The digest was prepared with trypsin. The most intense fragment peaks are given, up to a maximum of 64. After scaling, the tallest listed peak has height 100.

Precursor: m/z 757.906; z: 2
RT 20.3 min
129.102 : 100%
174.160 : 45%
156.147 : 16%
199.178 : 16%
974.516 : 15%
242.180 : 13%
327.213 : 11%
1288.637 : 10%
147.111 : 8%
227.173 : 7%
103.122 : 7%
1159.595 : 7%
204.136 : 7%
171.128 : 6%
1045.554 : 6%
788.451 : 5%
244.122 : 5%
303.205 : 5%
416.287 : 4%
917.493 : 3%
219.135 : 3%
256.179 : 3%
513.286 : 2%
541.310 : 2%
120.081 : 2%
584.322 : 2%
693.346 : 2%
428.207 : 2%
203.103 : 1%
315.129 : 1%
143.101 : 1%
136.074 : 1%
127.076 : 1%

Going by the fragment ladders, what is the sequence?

Since the precursor at m/z 757.906 has charge 2+, its neutral mass is 1513.797 Da.

The y-ion series, read from the C-terminus, with a start of 19.018 (water plus a proton):
y1 147.111: +128.093 = K
y2 204.136: +57.025 = G
y3 303.205: +99.069 = V
y4 416.287: +113.082 = L/I
y 788.451: +372.164 = possibly W + W
y 917.493: +129.042 = E
y 974.516: +57.023 = G
y 1045.554: +71.038 = A
y 1159.595: +114.041 = N
y 1288.637: +129.042 = E
Remaining mass between the last y ion and MH+: 226.17 = possibly L/I + L/I

Combined: {226.17}ENAGE{372.164}LVGK. These steps give only the mass of each gap. Read L as L or I.

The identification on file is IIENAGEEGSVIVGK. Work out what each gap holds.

Gap 226.17 -> II (226.168)
Gap 372.164 -> EGSV (372.164)
Whole peptide: calculated 1513.799 Da, measured 1513.797.

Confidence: near certain
Annotation: 129.102 y1-H2O, 199.178 a2, 974.516 y10, 1288.637 y13, 147.111 y1, 227.173 b2, 1159.595 y12, 204.136 y2, 1045.554 y11, 788.451 y8, 303.205 y3, 416.287 y4, 917.493 y9, 315.129 internal-ENA